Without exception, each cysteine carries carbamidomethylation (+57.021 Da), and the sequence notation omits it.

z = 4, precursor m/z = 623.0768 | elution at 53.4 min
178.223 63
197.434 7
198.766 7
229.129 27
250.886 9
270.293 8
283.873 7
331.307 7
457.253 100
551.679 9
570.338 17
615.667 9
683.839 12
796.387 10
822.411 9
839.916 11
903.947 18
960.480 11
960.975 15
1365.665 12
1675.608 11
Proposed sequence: DPTSNK[GG]QQRPVPESQLLPGQR, probability 90%
Mods: a diglycine remnant of ubiquitin on K6
Elemental formula: C104H173N35O36
Precursor error: -0.1 ppm
Intensity explained: 58%
Backbone bonds with an ion: 6 of 20
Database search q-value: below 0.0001
Source protein: Tyrosine-protein kinase Lyn (LYN, P07948)
Measured neutral mass: 2488.278 Da
Ions assigned:
229.129 y4++
457.253 y4
570.338 y5
796.387 b13++
839.916 b14++
903.947 b15++
960.480 b16++
960.975 b16++ 13C
1365.665 b11

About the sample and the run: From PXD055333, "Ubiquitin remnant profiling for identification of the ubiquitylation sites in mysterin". organism=Homo sapiens. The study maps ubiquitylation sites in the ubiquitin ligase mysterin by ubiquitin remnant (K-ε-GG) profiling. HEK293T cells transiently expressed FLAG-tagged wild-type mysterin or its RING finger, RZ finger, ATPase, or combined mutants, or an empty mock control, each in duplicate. Conditions of this sample: strain: HEK293T; material: cells; extract: K-ε-GG ubiquitin remnant peptide enrichment. Protein cleavage by trypsin. Mass spectrometer: Orbitrap Fusion Lumos. Fragmentation method: HCD.